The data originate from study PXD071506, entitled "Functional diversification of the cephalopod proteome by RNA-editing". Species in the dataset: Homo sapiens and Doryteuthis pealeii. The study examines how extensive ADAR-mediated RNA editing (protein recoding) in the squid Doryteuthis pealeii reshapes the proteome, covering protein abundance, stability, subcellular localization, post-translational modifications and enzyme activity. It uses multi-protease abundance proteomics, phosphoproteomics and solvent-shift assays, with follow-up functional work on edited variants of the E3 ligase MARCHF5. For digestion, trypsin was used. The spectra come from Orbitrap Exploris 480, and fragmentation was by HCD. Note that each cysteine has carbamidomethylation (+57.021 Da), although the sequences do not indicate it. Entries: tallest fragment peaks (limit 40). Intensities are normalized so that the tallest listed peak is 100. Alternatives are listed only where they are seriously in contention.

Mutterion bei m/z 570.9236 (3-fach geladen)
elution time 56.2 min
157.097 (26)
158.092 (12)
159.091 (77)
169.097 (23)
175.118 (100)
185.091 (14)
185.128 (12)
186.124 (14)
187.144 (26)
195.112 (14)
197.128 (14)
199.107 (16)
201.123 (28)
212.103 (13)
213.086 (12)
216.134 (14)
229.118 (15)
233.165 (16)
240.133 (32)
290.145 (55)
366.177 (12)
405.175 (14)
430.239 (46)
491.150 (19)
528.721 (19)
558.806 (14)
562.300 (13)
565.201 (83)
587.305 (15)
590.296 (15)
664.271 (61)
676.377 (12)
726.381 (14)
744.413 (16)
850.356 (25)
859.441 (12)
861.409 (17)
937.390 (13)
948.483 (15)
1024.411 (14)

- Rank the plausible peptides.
  SKTCIPSSWVCDDR
Assignment confidence: near certain, 99%
Alternatives: none found

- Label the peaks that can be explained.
  157.097 -> int. PS-CO; 158.092 -> y1-NH3; 159.091 -> imm. W; 175.118 -> y1; 185.091 -> int. PS; 199.107 -> b2-NH3; 216.134 -> b2; 290.145 -> y2; 405.175 -> y3; 562.300 -> a5; 565.201 -> y4; 590.296 -> b5; 664.271 -> y5; 850.356 -> y6; 861.409 -> b8; 937.390 -> y7; 1024.411 -> y8

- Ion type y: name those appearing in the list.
  y1, y2, y3, y4, y5, y6, y7 and y8.